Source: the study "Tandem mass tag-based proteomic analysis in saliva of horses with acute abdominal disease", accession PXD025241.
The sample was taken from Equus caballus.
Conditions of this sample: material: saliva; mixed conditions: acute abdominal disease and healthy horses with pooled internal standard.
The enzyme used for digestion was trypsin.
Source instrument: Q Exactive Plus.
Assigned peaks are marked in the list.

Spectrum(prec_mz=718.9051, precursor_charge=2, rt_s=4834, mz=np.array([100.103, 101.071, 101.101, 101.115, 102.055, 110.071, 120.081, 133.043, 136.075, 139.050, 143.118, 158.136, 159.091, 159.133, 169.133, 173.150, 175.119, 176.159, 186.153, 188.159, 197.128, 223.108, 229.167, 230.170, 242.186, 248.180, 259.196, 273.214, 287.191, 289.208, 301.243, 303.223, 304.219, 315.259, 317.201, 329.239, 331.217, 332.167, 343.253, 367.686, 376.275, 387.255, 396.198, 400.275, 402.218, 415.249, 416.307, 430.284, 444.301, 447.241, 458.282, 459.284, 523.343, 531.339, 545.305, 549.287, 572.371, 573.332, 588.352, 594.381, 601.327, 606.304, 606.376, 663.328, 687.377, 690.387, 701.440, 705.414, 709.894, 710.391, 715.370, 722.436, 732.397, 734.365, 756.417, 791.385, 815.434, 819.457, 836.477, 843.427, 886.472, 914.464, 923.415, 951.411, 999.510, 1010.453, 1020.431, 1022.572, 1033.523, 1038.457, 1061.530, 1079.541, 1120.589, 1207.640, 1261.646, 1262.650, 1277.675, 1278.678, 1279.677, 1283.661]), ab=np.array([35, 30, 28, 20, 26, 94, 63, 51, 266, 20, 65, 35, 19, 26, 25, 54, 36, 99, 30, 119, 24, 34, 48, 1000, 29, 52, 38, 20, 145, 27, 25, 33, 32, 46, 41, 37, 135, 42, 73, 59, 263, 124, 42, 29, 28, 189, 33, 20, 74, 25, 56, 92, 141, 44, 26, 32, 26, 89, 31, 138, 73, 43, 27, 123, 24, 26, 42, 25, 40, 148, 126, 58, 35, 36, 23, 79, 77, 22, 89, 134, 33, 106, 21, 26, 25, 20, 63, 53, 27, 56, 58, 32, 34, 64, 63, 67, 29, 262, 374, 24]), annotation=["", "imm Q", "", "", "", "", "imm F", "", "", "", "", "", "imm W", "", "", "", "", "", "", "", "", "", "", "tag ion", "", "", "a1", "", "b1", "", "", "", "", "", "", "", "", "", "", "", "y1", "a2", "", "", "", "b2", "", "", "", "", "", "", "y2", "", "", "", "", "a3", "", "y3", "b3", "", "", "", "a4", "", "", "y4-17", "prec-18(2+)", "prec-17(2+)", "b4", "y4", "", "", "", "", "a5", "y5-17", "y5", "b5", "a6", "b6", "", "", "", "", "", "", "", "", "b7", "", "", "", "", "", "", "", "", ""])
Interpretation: (+229.16)-GQWNQAFK(+229.16) (confidence 99%)
Modifications: a TMT 6/10/11-plex tag on the N-terminus and a TMT 6/10/11-plex tag on K8 | Monoisotopic mass: 1435.7978 Da | Error: -1.5 ppm | Bond coverage: 7 of 7 | Source protein: Polymeric immunoglobulin receptor (PIGR, A0A9L0T780) | Residues: 388-395 | Protein's organism: Equus caballus | Measured neutral mass: 1435.796 Da | Order not fixed by the main ion series: none